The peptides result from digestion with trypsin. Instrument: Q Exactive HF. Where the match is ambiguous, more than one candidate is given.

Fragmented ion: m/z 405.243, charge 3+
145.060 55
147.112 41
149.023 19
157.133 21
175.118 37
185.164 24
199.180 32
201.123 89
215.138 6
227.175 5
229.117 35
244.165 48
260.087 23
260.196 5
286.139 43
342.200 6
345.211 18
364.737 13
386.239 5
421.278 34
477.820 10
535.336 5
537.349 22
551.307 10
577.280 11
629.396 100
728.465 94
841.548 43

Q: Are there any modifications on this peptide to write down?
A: No.

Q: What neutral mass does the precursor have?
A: Take the m/z, subtract 1.00728, multiply what remains by 3, and you get 1212.707 Da.

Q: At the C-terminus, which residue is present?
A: Lysine (K).

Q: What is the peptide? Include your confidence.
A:
* SGDILVGKVTPK, probability 0.99

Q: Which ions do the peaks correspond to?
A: 145.06: b_2+; 147.11: y_1+; 199.18: internal-IL-CO; 201.12: internal-VT; 227.18: internal-IL; 229.12: internal-DI; 244.17: y_2+; 260.09: b_3+; 286.14: internal-GDI; 342.20: internal-DIL; 345.21: y_3+; 364.74: y_7++; 386.24: internal-GKVT; 421.28: y_8++; 477.82: y_9++; 535.34: y_10++; 629.40: y_6+; 728.47: y_7+; 841.55: y_8+

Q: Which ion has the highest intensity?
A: m/z: 629.396 | Ion: y_6+ | Description: the last 6 residues (GKVTPK), charge 1+